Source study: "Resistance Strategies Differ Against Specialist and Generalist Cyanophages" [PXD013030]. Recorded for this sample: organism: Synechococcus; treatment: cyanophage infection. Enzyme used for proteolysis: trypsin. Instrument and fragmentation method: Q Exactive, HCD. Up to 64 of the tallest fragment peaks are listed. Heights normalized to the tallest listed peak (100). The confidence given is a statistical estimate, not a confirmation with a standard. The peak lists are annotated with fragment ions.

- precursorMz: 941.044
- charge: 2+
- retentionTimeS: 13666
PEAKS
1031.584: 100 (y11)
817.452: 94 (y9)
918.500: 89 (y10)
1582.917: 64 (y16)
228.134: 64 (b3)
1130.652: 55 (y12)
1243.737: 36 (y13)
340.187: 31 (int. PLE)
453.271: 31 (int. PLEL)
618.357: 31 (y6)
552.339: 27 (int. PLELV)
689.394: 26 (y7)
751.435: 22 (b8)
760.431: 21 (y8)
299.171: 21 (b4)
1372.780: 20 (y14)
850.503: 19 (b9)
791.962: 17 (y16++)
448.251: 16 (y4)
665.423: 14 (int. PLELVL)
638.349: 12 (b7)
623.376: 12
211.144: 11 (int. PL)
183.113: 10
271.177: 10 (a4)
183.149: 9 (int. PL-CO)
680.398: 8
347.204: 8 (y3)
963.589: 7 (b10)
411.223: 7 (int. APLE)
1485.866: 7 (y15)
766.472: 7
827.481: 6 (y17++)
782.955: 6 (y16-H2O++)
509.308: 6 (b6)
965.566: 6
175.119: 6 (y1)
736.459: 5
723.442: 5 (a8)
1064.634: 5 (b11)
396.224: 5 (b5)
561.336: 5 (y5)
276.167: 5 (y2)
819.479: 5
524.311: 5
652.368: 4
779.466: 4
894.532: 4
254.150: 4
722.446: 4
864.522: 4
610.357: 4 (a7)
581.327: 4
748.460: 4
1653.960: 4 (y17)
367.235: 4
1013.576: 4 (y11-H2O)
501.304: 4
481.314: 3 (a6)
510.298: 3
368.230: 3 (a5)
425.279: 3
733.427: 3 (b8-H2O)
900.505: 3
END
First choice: GAVAPLELVLTGAAGLTATR
Match probability: 99%
Alternatives: none
Calculated monoisotopic mass: 1880.0731 Da | Intensity explained: 90% | Bonds covered: 17 of 19 | Order taken from the database: G1-V3